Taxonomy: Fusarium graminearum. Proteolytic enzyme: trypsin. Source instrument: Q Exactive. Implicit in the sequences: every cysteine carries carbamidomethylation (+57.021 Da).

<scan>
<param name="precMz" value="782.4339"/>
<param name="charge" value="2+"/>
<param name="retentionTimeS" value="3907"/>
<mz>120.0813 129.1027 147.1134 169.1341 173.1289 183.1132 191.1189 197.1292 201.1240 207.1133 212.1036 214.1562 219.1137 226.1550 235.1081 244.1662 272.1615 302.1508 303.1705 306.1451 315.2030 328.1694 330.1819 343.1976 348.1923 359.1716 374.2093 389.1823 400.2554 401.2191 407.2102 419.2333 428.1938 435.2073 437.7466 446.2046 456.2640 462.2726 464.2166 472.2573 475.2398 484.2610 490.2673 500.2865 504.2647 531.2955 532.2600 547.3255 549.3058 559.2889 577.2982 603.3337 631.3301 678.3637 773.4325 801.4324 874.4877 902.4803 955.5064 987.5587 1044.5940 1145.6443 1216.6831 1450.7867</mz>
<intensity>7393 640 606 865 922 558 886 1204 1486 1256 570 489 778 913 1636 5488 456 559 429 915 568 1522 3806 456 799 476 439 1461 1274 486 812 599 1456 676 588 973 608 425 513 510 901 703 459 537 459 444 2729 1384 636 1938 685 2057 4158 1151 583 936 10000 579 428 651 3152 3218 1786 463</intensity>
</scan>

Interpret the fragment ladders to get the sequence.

Since the precursor at m/z 782.4339 has charge 2+, its neutral mass is 1562.853 Da.

Start at 19.018 (water plus a proton) and follow the y series from the C-terminus:
y1 147.1134: +128.0956 = K
y2 244.1662: +97.0528 = P
y? 400.2554: +156.0892 = tentatively R, or G + V, order unknown
y? 547.3255: +147.0701 = F
y? 678.3637: +131.0382 = M
y? 874.4877: +196.1240 = tentatively P + V, order unknown
y? 987.5587: +113.0710 = L/I
y? 1044.5940: +57.0353 = G
y? 1145.6443: +101.0503 = T
y? 1216.6831: +71.0388 = A
y? 1450.7867: +234.1036 = tentatively A + Y, or F + S, or H + P, order unknown
Step from the last y ion to MH+: 113.07 = L/I

Here is the b series, read from the N-terminus and starting from a proton (1.007):
b2 201.1240: +200.1167 = tentatively L/I + S, or T + V, order unknown
b3 348.1923: +147.0683 = F
b4 419.2333: +71.0410 = A
b6 577.2982: +158.0649 = tentatively A + S, or G + T, order unknown

b 201.1240 plus y 1450.7867 differs from the neutral mass plus two protons by 87.04 = S

These steps get as far as LSFATGL(196.1240 Da)MF(156.0892 Da)PK, leaving the gaps open. I and L are not distinguished.

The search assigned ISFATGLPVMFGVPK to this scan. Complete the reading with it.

- PV: calculated 196.121, observed 196.1240
- GV: calculated 156.090, observed 156.0892
The peptide's calculated mass is 1562.853 Da.

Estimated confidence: almost certain, 99%
Peak assignments: y(1) at 147.1134, y(2) at 244.1662, y(4) at 400.2554, y(5) at 547.3255, y(6) at 678.3637, y(8) at 874.4877, y(8)++ at 437.7466, y(9) at 987.5587, y(10) at 1044.5940, y(11) at 1145.6443, y(12) at 1216.6831, y(14) at 1450.7867, b(2) at 201.1240, b(3) at 348.1923, b(4) at 419.2333, b(6) at 577.2982, y(1)-H2O at 129.1027, y(2)-H2O at 226.1550, b(2)-H2O at 183.1132, b(3)-H2O at 330.1819, b(4)-H2O at 401.2191, b(6)-H2O at 559.2889, a(2) at 173.1289, a(6) at 549.3058, parent-H2O++ at 773.4325, int PV-CO at 169.1341, int FA-CO at 191.1189, int PV at 197.1292, int SF-CO at 207.1133, int FA at 219.1137, int SF at 235.1081, int TGL at 272.1615, int SFA at 306.1451, int PVM at 328.1694, int ATGL at 343.1976, int VMFG at 435.2073, int PVMF at 475.2398, int PVMFG at 532.2600, int PVMFGV at 631.3301, imm(F) at 120.0813